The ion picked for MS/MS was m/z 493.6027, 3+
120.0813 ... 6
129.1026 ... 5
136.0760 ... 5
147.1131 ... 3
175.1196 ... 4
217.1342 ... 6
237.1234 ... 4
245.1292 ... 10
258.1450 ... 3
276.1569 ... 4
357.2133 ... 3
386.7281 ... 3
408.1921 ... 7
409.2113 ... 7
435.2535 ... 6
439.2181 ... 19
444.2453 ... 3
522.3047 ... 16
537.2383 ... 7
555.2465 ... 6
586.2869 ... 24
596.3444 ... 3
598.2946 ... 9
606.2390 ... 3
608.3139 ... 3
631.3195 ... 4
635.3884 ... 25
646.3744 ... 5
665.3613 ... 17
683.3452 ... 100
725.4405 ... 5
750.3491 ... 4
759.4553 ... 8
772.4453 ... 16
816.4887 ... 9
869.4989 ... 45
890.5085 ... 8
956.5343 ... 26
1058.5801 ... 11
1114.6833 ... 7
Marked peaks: y1 +K at 147.1131 | y2 +E at 276.1569 | y3 +Y at 439.2181 | y4 +F at 586.2869 | y5 +P at 683.3452 | b3 +IKD at 357.2133 | b6 +PAA at 596.3444 | y1-H2O at 129.1026 | y2-H2O at 258.1450 | b7-H2O at 665.3613 | internal PF-CO at 217.1342 | internal PF at 245.1292 | internal PFY at 408.1921 | internal PFYE at 537.2383 | Imm-F at 120.0813 | Imm-Y at 136.0760
Match: IKDPAASLPFYEK
P(correct): 0.99
Elemental formula: C70H107N15O20; Calculated mass: 1477.7817 Da; Mass error: +3.1 ppm; Protein: Lactoylglutathione lyase (BN1205_003380, B6KH64); Protein's organism: Toxoplasma gondii; Observed mass: 1477.786 Da
Apparently also in the isolation window: VGTYTSPHILSFR (3+, m/z 493.27): y1 at 175.1196 | y4 at 522.3047 | y5 at 635.3884 | y6 at 772.4453 | y7 at 869.4989 | y8 at 956.5343

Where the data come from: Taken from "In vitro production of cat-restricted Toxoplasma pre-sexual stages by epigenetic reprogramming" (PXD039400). The study covers Homo sapiens and Toxoplasma gondii RH. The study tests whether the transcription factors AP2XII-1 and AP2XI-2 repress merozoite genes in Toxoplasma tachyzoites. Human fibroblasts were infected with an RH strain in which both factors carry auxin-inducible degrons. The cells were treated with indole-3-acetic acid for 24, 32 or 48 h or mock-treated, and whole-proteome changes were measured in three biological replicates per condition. Recorded for this sample: strain: RH AP2XII-1 mAID / AP2XI-2 mAID; material: infected human foreskin fibroblast cells; genotype: AP2XII-1 and AP2XI-2 conditional double knockdown (auxin-inducible degron); treatment: indole-3-acetic acid (AP2 depletion); time: 48 h; medium: DMEM with 10% fetal bovine serum. Cleaved with trypsin. Mass spectrometer: Q Exactive HF.